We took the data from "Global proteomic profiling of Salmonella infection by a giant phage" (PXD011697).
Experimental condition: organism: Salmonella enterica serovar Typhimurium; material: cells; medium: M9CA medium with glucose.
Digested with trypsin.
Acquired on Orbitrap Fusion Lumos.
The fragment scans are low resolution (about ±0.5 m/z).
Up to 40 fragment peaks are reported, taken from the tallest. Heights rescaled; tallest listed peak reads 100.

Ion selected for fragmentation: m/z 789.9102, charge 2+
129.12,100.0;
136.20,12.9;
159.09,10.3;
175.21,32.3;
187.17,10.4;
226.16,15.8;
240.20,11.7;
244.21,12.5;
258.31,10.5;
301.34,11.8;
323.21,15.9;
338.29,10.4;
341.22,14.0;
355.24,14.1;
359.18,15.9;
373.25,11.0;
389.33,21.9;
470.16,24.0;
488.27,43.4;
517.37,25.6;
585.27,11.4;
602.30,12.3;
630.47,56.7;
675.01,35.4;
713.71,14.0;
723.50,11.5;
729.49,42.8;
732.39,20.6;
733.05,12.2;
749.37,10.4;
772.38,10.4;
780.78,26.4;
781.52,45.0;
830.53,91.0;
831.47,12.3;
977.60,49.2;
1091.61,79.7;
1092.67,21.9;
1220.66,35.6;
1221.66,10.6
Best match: N[Deamidated]DKENFTVLQTIR [98%]
Modified residues: deamidation on N1; Elemental formula: C68H111N19O24; Monoisotopic mass: 1577.8049 Da; Mass error: +0.6 ppm; Cleavages seen: 10 of 12
Fragment annotation:
175.21 → y1
341.22 → b3-H2O
359.18 → b3
389.33 → y3
470.16 → b4-H2O
488.27 → b4
517.37 → y4
585.27 → b5-NH3
602.30 → b5
630.47 → y5
675.01 → y11^2+
723.50 → y12-H2O^2+
729.49 → y6
732.39 → y12^2+ or b6-NH3
749.37 → b6
780.78 → precursor-H2O^2+
830.53 → y7
831.47 → y7 13C
977.60 → y8
1091.61 → y9
1092.67 → y9 13C
1220.66 → y10
1221.66 → y10 13C